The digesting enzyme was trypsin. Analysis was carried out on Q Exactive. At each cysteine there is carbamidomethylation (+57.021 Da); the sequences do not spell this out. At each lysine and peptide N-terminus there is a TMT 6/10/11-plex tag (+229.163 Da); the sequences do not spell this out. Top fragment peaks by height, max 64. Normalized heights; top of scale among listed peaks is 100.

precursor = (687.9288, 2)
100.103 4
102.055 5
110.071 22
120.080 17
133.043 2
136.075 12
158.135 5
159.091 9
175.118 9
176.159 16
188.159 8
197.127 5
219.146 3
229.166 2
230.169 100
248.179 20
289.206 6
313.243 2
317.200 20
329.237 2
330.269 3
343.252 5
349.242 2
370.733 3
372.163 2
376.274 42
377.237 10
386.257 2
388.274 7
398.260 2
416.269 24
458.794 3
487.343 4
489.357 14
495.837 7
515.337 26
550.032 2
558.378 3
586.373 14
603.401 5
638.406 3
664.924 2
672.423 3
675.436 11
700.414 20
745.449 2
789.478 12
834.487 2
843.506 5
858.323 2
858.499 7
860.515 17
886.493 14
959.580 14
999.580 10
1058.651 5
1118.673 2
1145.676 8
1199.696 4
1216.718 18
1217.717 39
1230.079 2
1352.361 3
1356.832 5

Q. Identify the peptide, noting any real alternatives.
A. SVVANWLK
ID confidence: near certain, 99%

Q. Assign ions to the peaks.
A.
159.091: imm W
230.169: intact tag
289.206: a_1
317.200: b_1
372.163: int(ANW)
376.274: y_1
388.274: a_2
398.260: b_2-H2O
416.269: b_2
487.343: a_3
489.357: y_2
515.337: b_3
558.378: a_4
586.373: b_4
672.423: a_5
675.436: y_3
700.414: b_5
789.478: y_4
858.499: a_6
860.515: y_5
886.493: b_6
959.580: y_6
999.580: b_7
1058.651: y_7